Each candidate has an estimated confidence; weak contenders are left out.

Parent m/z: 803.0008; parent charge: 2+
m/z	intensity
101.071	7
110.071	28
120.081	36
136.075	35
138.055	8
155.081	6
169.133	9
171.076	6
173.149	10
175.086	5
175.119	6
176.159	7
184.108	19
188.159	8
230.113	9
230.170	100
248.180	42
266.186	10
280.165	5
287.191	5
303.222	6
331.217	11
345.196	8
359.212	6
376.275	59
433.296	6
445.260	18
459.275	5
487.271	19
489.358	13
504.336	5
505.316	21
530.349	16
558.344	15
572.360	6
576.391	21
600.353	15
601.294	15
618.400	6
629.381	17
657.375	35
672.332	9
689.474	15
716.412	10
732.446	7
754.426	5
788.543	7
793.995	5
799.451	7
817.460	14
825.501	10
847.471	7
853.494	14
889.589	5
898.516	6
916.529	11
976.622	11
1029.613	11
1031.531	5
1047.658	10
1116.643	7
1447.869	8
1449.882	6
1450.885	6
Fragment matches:
230.170  intact tag
303.222  a1
331.217  b1
376.275  y1
445.260  b2
489.358  y2
530.349  a3
558.344  b3
572.360  y9-NH3^2
576.391  y3
629.381  b4
689.474  y4
716.412  b5
788.543  y5
793.995  parent-H2O^2
799.451  b6-H2O
817.460  b6
889.589  y6
898.516  b7-H2O
916.529  b7
976.622  y7
1029.613  b8
1047.658  y8
1116.643  b9
Putative peptide: [TMT6plex]-TNLASTVLSLK[TMT6plex] - 0.99
Modifications: a TMT 6/10/11-plex tag on the N-terminus and a TMT 6/10/11-plex tag on K11 | Molecular formula: C66[13C]8H131N15[15N]2O21 | Calculated mass: 1603.9915 Da | Error: -2.7 ppm | Bond coverage: 10 of 10 | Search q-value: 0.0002 | Species: Mus musculus

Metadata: Species of origin: Mus musculus. Sample details: material: primary lung fibroblasts; tmt channels: control, hypoosmotic, hyperosmotic, low temperature, high temperature (duplicates) mixed in one run. The proteins were cleaved with trypsin. Fragmentation by HCD; spectra measured on Q Exactive.